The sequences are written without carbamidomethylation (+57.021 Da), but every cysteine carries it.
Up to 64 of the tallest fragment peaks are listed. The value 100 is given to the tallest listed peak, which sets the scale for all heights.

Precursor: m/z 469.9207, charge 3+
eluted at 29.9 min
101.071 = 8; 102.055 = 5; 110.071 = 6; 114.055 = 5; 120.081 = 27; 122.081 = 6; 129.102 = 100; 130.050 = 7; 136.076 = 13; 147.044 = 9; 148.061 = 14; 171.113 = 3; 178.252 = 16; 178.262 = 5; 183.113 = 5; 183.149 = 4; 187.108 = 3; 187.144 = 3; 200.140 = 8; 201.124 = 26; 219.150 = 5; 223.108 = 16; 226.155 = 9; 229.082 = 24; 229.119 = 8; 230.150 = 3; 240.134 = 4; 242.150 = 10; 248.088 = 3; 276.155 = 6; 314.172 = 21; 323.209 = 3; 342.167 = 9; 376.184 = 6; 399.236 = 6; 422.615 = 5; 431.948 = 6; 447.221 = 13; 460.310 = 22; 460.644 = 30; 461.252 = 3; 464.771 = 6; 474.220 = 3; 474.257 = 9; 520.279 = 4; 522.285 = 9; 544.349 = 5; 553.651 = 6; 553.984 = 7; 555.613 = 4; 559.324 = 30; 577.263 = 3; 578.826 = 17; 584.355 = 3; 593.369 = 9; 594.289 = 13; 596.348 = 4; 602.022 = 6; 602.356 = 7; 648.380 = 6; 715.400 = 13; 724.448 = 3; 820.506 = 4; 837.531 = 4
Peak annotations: [(248.088, "y2 +ND"), (376.184, "y3 +K"), (447.221, "y4 +A"), (594.289, "y5 +F"), (715.400, "b7"), (577.263, "y5-NH3"), (120.081, "Imm-F")]
Candidates, best first:
- LKTGISDVFAKND: 0.90
Elemental formula: C62H102N16O21; Monoisotopic mass: 1406.7405 Da; Precursor error: -0.2 ppm; Matched intensity: 12%; Bonds covered: 5 of 12; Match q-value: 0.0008; Organism: Homo sapiens; Stretches of unproven order: L1-D7, N12-D13

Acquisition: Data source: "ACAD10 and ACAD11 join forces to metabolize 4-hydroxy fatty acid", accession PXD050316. The specimen is from Homo sapiens. Experimental condition: material: cell lysate affinity pull-down; extract: anti-HA pull-down. The protein sample was treated with Glu-C for digestion. Instrument: Orbitrap Fusion Lumos; fragmentation: HCD.